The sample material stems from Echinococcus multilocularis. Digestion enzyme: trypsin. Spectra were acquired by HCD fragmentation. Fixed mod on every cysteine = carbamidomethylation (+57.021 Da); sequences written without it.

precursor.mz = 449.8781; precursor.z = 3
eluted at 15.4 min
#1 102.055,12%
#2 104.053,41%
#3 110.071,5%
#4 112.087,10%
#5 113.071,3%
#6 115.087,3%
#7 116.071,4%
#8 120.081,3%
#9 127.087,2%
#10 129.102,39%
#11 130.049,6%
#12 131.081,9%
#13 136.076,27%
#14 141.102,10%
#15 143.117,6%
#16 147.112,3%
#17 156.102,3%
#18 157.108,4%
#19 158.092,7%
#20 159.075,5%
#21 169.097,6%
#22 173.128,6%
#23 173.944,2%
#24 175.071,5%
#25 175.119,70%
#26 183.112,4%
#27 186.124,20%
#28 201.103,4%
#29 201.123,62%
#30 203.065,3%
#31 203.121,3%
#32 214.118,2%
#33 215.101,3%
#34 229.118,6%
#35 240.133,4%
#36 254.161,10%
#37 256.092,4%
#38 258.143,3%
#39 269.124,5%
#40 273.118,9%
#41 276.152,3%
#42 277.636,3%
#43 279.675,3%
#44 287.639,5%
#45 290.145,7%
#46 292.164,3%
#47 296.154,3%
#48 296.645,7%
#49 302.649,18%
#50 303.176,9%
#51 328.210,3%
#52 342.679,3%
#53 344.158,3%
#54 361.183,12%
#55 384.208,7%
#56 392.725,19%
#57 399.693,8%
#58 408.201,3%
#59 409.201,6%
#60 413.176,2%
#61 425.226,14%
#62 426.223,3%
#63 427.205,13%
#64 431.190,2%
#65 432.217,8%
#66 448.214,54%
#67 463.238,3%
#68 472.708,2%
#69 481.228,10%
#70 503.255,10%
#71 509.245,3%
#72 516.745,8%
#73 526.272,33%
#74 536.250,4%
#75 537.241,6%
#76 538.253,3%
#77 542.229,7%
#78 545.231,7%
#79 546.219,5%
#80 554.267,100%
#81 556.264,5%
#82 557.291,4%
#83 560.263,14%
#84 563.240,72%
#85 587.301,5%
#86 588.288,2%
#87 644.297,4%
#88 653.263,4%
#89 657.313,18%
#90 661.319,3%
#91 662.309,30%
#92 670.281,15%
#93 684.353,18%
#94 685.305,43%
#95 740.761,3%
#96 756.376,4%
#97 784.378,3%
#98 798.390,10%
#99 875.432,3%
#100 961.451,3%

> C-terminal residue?
Arginine, i.e. R.

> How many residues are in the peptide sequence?
Number of residues: 11.

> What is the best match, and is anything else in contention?
DLSAYKQDHDR, probability 0.90

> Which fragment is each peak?
175.119 = y1, 201.123 = a2, 136.076 = imm(Y), 670.281 = y5, 560.263 = y9++, 427.205 = y3, 112.087 = imm(R-NH3), 481.228 = y7++, 798.390 = y6, 273.118 = y2-NH3, 516.745 = y8++, 399.693 = y6++, 290.145 = y2, 158.092 = y1-NH3, 542.229 = y4, 229.118 = b2, 110.071 = imm(H), 653.263 = y5-NH3, 157.108 = y1-H2O, 961.451 = y7, 509.245 = KQDH internal, 661.319 = b6-NH3, 472.708 = y7-NH3++
Likely co-fragmented peptide: RPGNEMVNSADR, charge 3, m/z 449.21; its peaks: 254.161 = b2, 361.183 = y3, 425.226 = b4, 448.214 = y4, 554.267 = b5, 685.305 = b6, 784.378 = b7